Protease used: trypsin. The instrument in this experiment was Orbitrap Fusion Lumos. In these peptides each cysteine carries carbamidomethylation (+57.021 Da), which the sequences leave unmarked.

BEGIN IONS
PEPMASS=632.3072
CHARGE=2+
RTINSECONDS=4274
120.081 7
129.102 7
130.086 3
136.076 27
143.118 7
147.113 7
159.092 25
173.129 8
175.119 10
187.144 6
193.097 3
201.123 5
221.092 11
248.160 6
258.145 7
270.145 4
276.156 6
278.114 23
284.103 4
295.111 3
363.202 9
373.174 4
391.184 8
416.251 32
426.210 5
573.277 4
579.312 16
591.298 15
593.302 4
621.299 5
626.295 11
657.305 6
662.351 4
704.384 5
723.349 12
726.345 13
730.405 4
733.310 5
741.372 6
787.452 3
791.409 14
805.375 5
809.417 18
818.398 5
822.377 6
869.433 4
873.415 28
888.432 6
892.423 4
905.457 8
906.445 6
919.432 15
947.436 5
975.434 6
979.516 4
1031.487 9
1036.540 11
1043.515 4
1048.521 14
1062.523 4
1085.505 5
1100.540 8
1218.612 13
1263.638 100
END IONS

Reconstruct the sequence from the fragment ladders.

Converting the precursor at m/z 632.3072 (2+) to neutral mass gives 1262.600 Da.

The y series goes from the C-terminus, and its starting value is water plus a proton (19.018):
y1 147.113: +128.095 = K
y2 248.160: +101.047 = T
y4 416.251: +168.091 = maybe A + P; order not shown
y5 579.312: +163.061 = Y
y6 726.345: +147.033 = M(+15.99)
y7 873.415: +147.070 = F
y9 1043.515: +170.100 = maybe A + V, or G + L/I; order not shown
y10 1100.540: +57.025 = G
End of the y ladder to MH+: 163.07 = Y

b fragments, read from the N-terminus, starting with one proton (1.007):
b2 221.092: +220.085 = maybe G + Y; order not shown
b3 278.114: +57.022 = G

Given the precursor mass, the b ion at 278.114 and the y ion at 873.415 break bonds that are 113.09 apart: L/I

These singly charged ions give only part of the sequence: YGGLFM(+15.99)Y<gap 168.091>TK. Any L could be I.

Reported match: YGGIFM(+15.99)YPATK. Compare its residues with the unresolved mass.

168.091 Da is PA, whose residues add up to 168.090.
Whole peptide: calculated 1262.601 Da, measured 1262.600.

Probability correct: 99%
What each peak is:
y1 147.11
y2 248.16
y4 416.25
y5 579.31
y6 726.35
y7 873.42
y9 1043.52
y10 1100.54
b2 221.09
b3 278.11
y1-H2O 129.10
y1-NH3 130.09
y6-CH4SO 662.35
y7-CH4SO 809.42
y9-CH4SO 979.52
y10-CH4SO 1036.54
b6-CH4SO 621.30
a2 193.10
internal PAT 270.15
F immonium 120.08
Y immonium 136.08
Looks chimeric with: GDWNSLSIDEK/2 at m/z 632.30, with y2 276.16, y3 391.18, y5 591.30, y6 704.38, y7 791.41, y8 905.46